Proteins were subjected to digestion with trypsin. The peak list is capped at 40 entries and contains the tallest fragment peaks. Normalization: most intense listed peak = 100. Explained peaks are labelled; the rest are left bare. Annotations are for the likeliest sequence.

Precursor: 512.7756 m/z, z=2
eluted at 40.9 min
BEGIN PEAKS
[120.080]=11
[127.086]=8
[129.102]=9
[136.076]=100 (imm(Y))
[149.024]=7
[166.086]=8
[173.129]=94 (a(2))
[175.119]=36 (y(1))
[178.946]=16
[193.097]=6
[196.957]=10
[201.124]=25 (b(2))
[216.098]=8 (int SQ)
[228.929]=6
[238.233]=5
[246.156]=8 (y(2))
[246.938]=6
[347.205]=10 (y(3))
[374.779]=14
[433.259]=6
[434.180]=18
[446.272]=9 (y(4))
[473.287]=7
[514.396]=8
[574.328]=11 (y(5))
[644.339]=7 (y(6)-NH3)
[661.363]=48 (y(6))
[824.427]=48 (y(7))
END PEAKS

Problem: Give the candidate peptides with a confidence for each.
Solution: SLYSQVTAR
Estimated confidence: high

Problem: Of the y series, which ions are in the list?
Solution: y1, y2, y3, y4, y5, y6 and y7.

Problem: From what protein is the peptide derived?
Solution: Peptidase M24 domain-containing protein (PTSG_05637, F2UBS6, Salpingoeca rosetta), residues 252 to 260.